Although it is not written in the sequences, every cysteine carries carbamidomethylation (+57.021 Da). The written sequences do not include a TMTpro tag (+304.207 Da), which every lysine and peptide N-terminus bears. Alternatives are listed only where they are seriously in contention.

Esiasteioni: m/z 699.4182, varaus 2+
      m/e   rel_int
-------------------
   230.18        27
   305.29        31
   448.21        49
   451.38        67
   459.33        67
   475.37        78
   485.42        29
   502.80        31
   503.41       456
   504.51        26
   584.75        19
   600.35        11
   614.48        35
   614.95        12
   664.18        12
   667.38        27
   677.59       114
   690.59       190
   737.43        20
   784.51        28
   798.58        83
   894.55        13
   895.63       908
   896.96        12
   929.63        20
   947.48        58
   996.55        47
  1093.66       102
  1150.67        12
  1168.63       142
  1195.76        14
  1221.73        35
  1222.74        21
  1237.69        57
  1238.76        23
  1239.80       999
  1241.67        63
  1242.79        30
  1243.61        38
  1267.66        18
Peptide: PTPPSYK
Assignment confidence: almost certain, 98%
Close rivals: none close
Mods: only the fixed ones
Error: +0.5 ppm
Matched intensity: 50%
Order not fixed by the main ion series: P4-S5
Interpreted peaks:
451.38 → y1
475.37 → a2
485.42 → b2-H2O
503.41 → b2
504.51 → b2 isotope
614.48 → y2
690.59 → precursor-H2O++
784.51 → b5
798.58 → y4
895.63 → y5
929.63 → b6-H2O
947.48 → b6
996.55 → y6

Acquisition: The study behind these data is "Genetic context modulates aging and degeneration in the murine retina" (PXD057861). Sample species: Mus musculus. Proteomics part of a multi-omics study of retinal aging across nine genetically diverse mouse strains (C57BL/6J, 129S1/SvImJ, NZO/HlLtJ, WSB/EiJ, CAST/EiJ, PWK/PhJ, NOD/ShiLtJ, A/J, BALB/cJ) at 4, 12 and 18+ months in both sexes. Retinal samples were randomized into TMTpro 16-plex multiplexes with a pooled carrier channel, so each run mixes strains and ages. Conditions of this sample: material: retina; mixed conditions: nine mouse strains at 4, 12 and 18 months, both sexes, plus pooled carrier channel. The digest was prepared with trypsin. For these measurements the instrument was Orbitrap Eclipse and fragmentation was done by CID. Fragment m/z values are accurate only to about 0.5.